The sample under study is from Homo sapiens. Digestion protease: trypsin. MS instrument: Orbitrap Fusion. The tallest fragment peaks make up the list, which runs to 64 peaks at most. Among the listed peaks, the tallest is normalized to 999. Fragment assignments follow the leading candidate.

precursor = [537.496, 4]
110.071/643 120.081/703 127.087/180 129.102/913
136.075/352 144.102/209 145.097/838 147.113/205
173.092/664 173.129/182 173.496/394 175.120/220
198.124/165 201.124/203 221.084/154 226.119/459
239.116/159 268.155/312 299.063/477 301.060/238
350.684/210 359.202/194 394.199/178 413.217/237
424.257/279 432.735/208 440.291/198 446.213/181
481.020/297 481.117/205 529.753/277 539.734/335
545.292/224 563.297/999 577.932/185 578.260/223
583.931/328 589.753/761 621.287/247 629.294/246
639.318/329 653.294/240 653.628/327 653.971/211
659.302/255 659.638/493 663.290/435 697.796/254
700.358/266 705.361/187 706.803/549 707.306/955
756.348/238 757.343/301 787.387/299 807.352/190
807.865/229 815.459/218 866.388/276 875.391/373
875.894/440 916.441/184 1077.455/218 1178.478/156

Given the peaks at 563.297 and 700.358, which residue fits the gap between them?
The interval measures 137.061 and matches histidine (H), residue mass 137.059.

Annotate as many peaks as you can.
110.071 imm(H), 120.081 imm(F), 145.097 a2, 173.092 b2, 173.129 internal TV-CO, 175.120 y1, 198.124 internal PQ-CO, 201.124 internal TV, 226.119 internal PQ, 239.116 internal HT, 350.684 y6++, 359.202 y3, 394.199 y7++, 545.292 y5-H2O, 563.297 y5, 583.931 y15+++, 589.753 y10++, 663.290 y11++, 697.796 y12-H2O++, 700.358 y6, 706.803 y12++, 756.348 y13++, 787.387 y7, 866.388 y15-H2O++, 875.391 y15++, 875.894 y15++ isotope, 916.441 y8, 1077.455 y9, 1178.478 y10

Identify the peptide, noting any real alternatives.
1) ATPQHTVSFTC(cm)ESHGFSPR (0.99)

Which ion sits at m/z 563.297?
The identity of the m/z 563.297 peak is y5: the last 5 residues (GFSPR), charge 1+.

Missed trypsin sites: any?
None.